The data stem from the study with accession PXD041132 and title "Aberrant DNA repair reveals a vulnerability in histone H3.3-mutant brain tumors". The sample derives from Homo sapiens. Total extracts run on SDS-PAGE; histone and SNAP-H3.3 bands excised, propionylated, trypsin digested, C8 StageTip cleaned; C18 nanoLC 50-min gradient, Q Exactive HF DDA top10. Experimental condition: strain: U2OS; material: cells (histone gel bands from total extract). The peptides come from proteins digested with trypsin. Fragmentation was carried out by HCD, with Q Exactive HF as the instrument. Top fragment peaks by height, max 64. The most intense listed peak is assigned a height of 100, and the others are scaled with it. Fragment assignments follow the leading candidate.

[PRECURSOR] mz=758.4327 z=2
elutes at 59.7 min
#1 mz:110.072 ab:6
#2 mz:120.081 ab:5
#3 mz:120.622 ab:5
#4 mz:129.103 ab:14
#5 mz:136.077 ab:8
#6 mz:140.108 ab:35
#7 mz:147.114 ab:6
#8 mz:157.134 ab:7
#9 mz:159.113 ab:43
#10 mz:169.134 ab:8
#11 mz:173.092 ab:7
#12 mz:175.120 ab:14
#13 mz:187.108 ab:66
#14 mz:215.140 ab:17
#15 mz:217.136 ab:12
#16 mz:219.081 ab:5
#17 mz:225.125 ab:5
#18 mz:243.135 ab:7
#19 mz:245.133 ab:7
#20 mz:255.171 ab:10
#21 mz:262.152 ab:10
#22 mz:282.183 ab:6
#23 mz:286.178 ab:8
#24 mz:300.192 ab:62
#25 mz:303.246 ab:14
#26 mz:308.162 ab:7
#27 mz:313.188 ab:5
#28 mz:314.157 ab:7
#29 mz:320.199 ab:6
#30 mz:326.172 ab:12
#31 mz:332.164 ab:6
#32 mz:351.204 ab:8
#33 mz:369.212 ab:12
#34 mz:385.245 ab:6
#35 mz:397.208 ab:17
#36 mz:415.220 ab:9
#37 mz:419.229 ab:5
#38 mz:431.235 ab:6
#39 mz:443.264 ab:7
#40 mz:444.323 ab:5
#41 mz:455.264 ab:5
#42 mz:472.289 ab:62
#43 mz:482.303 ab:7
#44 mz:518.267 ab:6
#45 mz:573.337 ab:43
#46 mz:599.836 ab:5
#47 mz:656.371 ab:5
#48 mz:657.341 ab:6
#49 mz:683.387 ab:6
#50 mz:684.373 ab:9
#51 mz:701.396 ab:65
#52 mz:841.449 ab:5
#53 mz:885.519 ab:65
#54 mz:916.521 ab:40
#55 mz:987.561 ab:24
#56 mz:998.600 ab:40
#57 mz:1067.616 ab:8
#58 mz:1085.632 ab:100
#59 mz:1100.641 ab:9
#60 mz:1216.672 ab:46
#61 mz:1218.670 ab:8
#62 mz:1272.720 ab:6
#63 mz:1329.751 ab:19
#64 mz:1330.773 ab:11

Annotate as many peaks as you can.
175.120 y1; 262.152 y2; 472.289 y4; 573.337 y5; 701.396 y6; 351.204 y6^2; 885.519 y7; 443.264 y7^2; 998.600 y8; 1085.632 y9; 1216.672 y10; 1329.751 y11; 187.108 b2; 300.192 b3; 431.235 b4; 518.267 b5; 455.264 y4-17; 683.387 y6-18; 684.373 y6-17; 1067.616 y9-18; 599.836 y10-18^2; 656.371 y11-18^2; 282.183 b3-18; 159.113 a2; 217.136 internal LM-28; 219.081 internal MS; 245.133 internal LM; 313.188 internal K(prop)Q; 332.164 internal LMS; 385.245 internal SLK(prop)

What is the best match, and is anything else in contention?
SVLMSLK(prop)QTPLSR
Match confidence: fairly confident
Alternative assignments: none